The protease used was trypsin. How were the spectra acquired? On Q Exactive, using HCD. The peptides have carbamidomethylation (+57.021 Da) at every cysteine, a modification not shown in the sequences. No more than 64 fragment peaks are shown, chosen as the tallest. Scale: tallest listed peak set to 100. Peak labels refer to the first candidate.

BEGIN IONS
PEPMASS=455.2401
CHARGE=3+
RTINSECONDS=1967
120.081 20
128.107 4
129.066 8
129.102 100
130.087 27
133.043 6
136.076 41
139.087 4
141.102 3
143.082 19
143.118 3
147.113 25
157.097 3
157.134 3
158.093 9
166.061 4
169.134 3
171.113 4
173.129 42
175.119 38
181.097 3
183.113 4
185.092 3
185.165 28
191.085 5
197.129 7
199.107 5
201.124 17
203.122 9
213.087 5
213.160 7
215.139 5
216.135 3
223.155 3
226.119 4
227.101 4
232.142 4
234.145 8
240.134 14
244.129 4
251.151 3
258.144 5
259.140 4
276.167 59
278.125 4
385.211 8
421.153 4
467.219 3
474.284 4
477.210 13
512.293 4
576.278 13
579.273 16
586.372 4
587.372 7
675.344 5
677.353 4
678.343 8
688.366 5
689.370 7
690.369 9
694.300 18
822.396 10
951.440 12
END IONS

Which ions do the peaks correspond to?
y1 (175.119), y2 (276.167), y5 (579.273), y6 (694.300), y7 (822.396), y8 (951.440), y10^2 (576.278), b2 (213.160), y1-NH3 (158.093), y2-NH3 (259.140), y8-H2O^2 (467.219), a2 (185.165)

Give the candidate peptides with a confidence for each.
VLSIEKDTSDTR
Confidence: 0.99

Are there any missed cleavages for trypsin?
Count: 1. Location: after K6.

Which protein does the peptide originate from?
Flagellar basal-body rod protein FlgC (flgC, Q73NE1), residues 77 to 88.

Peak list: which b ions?
b2.

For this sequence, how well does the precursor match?
Computed m/z 455.2403, giving -0.4 ppm error.